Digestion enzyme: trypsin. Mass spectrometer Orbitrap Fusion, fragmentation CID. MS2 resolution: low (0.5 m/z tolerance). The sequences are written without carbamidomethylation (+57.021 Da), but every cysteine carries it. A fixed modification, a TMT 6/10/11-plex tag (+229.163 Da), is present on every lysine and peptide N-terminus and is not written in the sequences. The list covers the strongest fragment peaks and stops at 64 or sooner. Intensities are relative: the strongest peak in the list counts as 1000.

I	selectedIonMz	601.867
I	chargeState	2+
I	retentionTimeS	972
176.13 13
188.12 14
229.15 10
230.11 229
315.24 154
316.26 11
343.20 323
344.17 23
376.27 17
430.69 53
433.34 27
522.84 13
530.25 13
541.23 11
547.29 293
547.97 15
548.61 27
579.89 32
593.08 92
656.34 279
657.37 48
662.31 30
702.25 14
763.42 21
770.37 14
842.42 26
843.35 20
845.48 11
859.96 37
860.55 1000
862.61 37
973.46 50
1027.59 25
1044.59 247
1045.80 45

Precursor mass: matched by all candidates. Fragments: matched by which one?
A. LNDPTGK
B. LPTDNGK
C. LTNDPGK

LPTDNGK, choice B. b and y ions matched to peaks: 7 for A, 11 for B and 7 for C.

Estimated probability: 99%
Identified fragments: 315.24 [a1], 343.20 [b1], 376.27 [y1], 430.69 [y6 2+], 433.34 [y2], 547.29 [y3], 593.08 [parent-H2O 2+], 656.34 [b4], 657.37 [b4 iso1], 662.31 [y4], 763.42 [y5], 770.37 [b5], 842.42 [y6-H2O], 860.55 [y6]